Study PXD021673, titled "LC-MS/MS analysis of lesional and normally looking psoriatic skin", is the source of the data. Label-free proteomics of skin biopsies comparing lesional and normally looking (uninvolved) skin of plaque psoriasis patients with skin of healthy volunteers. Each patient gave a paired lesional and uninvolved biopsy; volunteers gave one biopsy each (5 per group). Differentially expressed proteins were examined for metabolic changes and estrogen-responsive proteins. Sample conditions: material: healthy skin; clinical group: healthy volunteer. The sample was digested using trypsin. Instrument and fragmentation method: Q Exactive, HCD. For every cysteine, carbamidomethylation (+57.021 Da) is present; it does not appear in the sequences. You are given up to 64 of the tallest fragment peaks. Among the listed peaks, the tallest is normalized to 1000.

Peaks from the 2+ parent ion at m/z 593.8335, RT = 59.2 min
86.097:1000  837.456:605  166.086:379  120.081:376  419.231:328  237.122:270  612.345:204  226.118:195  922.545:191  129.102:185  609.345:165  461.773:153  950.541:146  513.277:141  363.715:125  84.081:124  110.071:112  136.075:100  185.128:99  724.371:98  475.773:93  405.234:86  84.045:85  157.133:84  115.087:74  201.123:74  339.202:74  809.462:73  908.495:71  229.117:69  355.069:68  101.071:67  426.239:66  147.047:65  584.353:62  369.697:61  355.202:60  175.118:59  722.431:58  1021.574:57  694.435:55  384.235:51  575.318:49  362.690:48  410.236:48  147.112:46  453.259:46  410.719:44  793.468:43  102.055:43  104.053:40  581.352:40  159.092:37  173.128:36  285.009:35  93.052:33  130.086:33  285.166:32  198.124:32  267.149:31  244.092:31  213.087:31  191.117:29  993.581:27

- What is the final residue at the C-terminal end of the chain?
  That is phenylalanine (F).

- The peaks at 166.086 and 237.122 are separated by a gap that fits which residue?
  The distance between the peaks is 71.036, which fits the residue mass of alanine (A), 71.037.

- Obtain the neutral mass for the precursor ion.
  Multiplying (m/z − 1.00728) by 2 gives a neutral mass of 1185.652 Da.

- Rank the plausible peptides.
  LDQRVPQIAF
Estimated probability: 99%
Not ruled out: none

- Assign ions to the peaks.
  166.086 = y1, 237.122 = y2, 575.318 = y5, 229.117 = b2, 513.277 = b4, 612.345 = b5, 355.202 = b6^2, 837.456 = b7, 419.231 = b7^2, 950.541 = b8, 475.773 = b8^2, 1021.574 = b9, 410.719 = b7-17^2, 201.123 = a2, 584.353 = a5, 809.462 = a7, 922.545 = a8, 993.581 = a9, 157.133 = int. IA-28, 185.128 = int. IA, 198.124 = int. PQ-28, 226.118 = int. PQ, 244.092 = int. DQ, 285.166 = int. QR, 339.202 = int. PQI, 384.235 = int. QRV, 410.236 = int. PQIA, 84.045 = imm Q-17, 86.097 = imm L/I, 101.071 = imm Q, 120.081 = imm F